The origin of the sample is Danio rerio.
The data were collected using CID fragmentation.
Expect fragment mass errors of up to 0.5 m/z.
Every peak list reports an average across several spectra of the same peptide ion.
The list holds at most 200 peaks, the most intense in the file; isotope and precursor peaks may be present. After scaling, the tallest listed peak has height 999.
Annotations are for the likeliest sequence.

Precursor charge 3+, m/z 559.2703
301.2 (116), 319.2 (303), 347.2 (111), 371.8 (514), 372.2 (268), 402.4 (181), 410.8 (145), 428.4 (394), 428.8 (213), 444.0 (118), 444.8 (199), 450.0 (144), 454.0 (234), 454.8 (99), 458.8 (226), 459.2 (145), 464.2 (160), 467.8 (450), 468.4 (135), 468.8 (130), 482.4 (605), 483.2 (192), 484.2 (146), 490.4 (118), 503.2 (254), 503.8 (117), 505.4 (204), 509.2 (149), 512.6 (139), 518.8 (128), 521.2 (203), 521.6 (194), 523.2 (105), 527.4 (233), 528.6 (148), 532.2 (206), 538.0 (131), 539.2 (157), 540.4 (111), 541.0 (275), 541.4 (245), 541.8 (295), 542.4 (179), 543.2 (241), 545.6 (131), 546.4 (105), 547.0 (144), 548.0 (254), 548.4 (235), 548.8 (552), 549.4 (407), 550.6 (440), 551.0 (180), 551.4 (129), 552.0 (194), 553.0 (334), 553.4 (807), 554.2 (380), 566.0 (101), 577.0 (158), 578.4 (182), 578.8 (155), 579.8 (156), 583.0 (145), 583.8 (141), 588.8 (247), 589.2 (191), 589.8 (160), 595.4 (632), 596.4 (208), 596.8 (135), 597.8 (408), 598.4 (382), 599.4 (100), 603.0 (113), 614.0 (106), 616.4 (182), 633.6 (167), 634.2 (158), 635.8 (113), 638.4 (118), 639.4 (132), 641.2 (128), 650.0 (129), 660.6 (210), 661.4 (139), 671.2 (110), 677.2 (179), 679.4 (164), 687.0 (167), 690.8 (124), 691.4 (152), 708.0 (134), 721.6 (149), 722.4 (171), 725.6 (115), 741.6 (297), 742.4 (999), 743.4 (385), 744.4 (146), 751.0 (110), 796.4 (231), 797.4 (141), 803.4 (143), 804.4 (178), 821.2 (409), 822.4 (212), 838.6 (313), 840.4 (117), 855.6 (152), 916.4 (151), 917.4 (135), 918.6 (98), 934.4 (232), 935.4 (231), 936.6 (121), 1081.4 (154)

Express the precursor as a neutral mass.
Result 1674.789 Da; calc: (m/z − 1.00728) × 3.

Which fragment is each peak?
y6 (742.4) | prec-H2O+++ (553.4) | y5 (595.4) | y4 (482.4) | y6++ (371.8) | b10++ (467.8) | b9 (821.2) | b12++ (597.8) | y7++ (428.4) | y6 iso1 (743.4) | y3 (319.2) | b11++ (541.4) | b10 (934.4) | y5 iso1 (596.4) | b6 or y9++ (521.2) | y4 iso1 (483.2) | y10++ or y5-NH3 (578.4) | b13++ (679.4) | b11 (1081.4) | y7 (855.6) | y14++ (721.6) | b8++ (347.2) | y11++ (614.0)

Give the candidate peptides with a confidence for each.
YASAGADGQIFLYDGK - 0.99

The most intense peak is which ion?
m/z 742.4, ion y6, the last 6 residues (FLYDGK), charge 1+.